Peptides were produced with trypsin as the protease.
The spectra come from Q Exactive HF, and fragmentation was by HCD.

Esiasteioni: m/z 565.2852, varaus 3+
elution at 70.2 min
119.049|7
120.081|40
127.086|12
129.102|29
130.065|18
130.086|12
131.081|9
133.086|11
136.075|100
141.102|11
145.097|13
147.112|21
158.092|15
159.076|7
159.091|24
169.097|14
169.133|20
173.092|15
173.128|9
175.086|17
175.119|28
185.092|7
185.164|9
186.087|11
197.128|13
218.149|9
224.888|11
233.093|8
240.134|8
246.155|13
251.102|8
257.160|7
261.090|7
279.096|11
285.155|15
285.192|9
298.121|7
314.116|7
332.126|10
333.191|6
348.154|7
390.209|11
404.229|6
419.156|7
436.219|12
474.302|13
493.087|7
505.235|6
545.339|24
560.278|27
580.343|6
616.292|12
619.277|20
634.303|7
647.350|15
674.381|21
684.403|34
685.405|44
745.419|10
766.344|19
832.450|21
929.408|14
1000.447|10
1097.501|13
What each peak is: 175.119 [y1+ +R] | 474.302 [y4+ +TVV] | 545.339 [y5+ +A] | 674.381 [y6+ +E] | 745.419 [y7+ +A] | 832.450 [y8+ +S] | 285.192 [b2+ +LK[Carbamyl]] | 634.303 [b5+ +MMS] | 158.092 [y1-NH3+] | 257.160 [y2-NH3+] | 616.292 [b5-H2O+]
Proposed sequence: LK[Carbamyl]MMSPMSAEATVVR (moderate, 70%); or [Carbamyl]-LKMMSPMSAEATVVR (very weak, 20%)